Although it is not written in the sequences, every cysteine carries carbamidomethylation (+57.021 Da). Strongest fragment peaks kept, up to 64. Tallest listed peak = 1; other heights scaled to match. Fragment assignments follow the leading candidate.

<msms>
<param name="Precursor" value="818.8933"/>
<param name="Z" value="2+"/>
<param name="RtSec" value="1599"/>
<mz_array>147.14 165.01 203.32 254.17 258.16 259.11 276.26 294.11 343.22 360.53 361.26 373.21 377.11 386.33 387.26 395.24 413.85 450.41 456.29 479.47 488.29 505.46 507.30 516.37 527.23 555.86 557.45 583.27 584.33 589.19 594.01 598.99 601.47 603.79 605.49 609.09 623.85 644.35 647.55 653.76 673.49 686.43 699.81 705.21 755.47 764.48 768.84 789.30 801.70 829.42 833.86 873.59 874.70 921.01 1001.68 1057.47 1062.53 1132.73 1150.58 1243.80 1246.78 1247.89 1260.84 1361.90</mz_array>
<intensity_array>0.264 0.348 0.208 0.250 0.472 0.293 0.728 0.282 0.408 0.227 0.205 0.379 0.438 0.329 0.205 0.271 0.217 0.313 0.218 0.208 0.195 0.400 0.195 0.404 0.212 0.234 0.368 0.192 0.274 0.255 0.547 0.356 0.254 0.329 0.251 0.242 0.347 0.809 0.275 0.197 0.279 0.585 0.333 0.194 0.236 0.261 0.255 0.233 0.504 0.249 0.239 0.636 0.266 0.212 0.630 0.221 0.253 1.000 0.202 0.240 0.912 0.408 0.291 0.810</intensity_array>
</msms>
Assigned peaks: 147.14 y1, 258.16 b2-H2O, 276.26 b2, 377.11 b3, 488.29 b4-NH3, 505.46 b4, 516.37 y4, 644.35 y5, 755.47 y6-NH3, 764.48 b6, 873.59 y7, 874.70 y7 iso1, 1001.68 y8, 1132.73 y9, 1243.80 y10-NH3, 1260.84 y10, 1361.90 y11
Call: M(+15.99)QTQMQTQQIQQK
ID confidence: 99%
Runners-up: nothing close
Mods: oxidation on M1; Elemental formula: C65H113N21O24S2; Theoretical neutral mass: 1635.7709 Da; Error: +0.7 ppm; Backbone bonds with an ion: 8 of 12; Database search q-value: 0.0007; Measured neutral mass: 1635.772 Da; Residues the ladder does not order: M1-Q2, T7-Q8, I10-Q12

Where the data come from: The protease used was trypsin. The peptide ions were fragmented by HCD. The fragment scans are low resolution (about ±0.5 m/z).